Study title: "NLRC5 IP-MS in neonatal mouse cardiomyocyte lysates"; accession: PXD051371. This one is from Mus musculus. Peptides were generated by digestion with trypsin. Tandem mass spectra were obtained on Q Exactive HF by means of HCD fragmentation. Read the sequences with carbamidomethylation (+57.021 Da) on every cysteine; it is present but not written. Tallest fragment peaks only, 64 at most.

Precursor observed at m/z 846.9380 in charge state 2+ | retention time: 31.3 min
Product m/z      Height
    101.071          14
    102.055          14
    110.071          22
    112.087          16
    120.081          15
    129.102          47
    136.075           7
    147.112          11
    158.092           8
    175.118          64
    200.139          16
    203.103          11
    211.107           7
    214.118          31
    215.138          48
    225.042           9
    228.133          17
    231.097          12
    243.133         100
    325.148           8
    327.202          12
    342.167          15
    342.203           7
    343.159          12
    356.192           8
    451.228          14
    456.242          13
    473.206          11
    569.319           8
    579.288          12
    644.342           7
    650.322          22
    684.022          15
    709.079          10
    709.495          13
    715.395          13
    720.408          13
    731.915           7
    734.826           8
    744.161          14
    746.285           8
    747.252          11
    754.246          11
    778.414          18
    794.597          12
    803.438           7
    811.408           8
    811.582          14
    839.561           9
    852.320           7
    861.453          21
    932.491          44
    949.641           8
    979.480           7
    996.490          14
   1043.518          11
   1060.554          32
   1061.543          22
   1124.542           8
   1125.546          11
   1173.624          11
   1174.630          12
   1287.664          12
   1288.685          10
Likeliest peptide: LEVNLQAM[+15.9949]KAQFER [0.99]
Chemical formula: C73H121N21O23S; Precursor mass error: -3.0 ppm; Share of listed intensity explained: 52%; Bond coverage: 10 of 13; Measured neutral mass: 1691.861 Da
What each peak is:
* 175.118 = y1
* 451.228 = y3
* 579.288 = y4
* 650.322 = y5
* 778.414 = y6
* 996.490 = y8
* 1124.542 = y9
* 243.133 = b2
* 342.203 = b3
* 456.242 = b4
* 569.319 = b5
* 158.092 = y1-NH3
* 861.453 = y7-CH4SO
* 932.491 = y8-CH4SO
* 1060.554 = y9-CH4SO
* 215.138 = a2
* 325.148 = int. EVN-H2O
* 327.202 = int. VNL
* 343.159 = int. EVN
* 356.192 = int. NLQ
* 101.071 = Q immonium
* 102.055 = E immonium
* 112.087 = R-NH3 immonium
* 120.081 = F immonium
* 1125.546 = y9 isotope